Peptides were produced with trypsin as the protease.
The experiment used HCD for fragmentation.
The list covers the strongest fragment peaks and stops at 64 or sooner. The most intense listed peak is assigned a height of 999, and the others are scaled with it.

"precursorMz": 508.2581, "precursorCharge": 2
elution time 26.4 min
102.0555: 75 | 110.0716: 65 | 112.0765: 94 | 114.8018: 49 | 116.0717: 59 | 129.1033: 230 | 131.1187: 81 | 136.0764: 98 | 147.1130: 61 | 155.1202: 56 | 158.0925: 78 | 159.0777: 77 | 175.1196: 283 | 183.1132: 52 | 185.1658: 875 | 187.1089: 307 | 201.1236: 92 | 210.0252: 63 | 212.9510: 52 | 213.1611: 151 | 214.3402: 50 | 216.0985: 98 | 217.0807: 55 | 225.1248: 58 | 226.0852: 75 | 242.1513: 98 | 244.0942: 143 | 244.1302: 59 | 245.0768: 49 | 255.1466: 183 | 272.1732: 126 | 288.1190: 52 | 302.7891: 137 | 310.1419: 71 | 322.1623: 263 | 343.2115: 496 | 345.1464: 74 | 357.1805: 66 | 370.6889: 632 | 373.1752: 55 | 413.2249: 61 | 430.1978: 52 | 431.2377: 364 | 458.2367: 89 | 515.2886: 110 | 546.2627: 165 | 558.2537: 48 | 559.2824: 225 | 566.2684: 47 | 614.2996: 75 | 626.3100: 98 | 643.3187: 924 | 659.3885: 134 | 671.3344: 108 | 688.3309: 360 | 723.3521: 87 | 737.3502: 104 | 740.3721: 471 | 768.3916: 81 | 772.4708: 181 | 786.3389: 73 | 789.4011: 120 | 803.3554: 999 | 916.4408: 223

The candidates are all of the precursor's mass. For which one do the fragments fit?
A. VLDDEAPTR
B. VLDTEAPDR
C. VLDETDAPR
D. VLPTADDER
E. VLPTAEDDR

Result: C, VLDETDAPR. For the b and y ions, the match counts are 5 for A, 6 for B, 9 for C, 4 for D and 4 for E.

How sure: very strong
Fragment assignments:
102.0555: imm(E)
158.0925: y1-NH3
175.1196: y1
185.1658: a2
213.1611: b2
255.1466: y2-NH3
272.1732: y2
288.1190: internal-TDA
343.2115: y3
458.2367: y4
559.2824: y5
688.3309: y6
786.3389: y7-NH3
803.3554: y7
916.4408: y8